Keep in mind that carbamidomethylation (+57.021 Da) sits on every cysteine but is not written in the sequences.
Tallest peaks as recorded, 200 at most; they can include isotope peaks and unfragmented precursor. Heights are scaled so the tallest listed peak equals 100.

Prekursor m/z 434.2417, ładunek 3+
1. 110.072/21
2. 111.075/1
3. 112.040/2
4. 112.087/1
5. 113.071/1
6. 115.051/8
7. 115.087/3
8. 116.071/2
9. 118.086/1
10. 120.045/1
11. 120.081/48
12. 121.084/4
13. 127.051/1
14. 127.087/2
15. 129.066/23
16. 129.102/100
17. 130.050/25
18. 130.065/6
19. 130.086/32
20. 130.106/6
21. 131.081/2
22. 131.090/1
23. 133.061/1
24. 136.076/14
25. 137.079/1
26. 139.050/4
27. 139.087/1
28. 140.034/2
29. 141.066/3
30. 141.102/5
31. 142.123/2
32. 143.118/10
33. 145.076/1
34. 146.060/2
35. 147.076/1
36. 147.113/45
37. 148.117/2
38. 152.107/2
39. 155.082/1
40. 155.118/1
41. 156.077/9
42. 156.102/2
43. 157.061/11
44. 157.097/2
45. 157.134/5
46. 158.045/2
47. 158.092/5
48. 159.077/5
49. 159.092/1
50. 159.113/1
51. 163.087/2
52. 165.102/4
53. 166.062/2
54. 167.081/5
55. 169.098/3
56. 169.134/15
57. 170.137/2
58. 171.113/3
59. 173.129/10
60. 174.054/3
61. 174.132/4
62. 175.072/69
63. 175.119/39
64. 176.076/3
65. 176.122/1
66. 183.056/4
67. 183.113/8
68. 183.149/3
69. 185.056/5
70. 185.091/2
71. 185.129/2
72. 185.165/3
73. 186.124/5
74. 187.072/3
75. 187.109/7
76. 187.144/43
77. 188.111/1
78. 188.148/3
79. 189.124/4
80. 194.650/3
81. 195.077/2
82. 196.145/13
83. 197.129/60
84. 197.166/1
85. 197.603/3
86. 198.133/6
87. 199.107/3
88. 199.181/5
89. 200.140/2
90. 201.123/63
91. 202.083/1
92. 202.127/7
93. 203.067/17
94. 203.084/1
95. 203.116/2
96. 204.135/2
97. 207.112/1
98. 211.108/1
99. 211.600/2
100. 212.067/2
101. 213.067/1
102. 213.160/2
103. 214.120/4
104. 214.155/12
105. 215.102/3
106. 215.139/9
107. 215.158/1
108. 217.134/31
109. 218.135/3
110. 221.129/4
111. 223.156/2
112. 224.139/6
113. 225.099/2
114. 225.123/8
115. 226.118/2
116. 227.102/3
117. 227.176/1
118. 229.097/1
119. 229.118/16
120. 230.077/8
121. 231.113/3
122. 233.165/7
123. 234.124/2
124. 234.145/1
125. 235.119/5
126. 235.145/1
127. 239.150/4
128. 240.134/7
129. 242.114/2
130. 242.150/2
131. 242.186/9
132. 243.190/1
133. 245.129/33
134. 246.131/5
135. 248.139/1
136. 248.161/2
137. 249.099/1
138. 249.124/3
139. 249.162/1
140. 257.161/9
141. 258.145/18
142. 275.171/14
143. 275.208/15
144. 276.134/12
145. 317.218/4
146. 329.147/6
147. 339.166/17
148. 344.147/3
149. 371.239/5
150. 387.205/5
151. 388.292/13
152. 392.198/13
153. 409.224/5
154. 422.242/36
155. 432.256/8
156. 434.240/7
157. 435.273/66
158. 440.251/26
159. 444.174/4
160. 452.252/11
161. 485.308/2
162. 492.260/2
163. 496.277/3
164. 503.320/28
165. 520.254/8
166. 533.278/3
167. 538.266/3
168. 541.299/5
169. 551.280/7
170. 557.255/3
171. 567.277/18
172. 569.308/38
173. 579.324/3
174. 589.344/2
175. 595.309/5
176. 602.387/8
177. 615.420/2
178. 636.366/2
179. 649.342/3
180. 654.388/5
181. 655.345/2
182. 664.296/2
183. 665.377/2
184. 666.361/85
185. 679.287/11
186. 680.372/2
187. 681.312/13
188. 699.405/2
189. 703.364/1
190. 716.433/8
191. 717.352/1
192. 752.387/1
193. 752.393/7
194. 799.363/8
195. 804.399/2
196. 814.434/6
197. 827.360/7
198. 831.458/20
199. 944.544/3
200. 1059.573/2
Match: EEAVQENLLKK
Match probability: 90%
Theoretical neutral mass: 1299.7034 Da
Mass error: -0.1 ppm
Intensity explained: 13%
Bond coverage: 5 of 10
Residues whose order the peaks leave open: E1-Q5, N7-L8
What each peak is:
129.102 y1-H2O
147.113 y1
130.086 y1-NH3
275.208 y2
388.292 y3
434.240 parent(3+)
557.255 b5
194.650 y3(2+)
148.117 y1 13C
615.420 y5
131.090 y1-NH3 13C

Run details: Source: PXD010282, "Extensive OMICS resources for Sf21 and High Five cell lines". Organisms in this study: Spodoptera frugiperda and Trichoplusia ni. Recorded for this sample: strain: Sf21; material: cells; extract: tryptic peptides, high pH reversed-phase prefractionated; method: MaxQuant Andromeda peak list, HCD FTMS. The digest was prepared with trypsin. These are deconvoluted peaks, so an ion of higher charge, the precursor included, can appear at its 1+ m/z.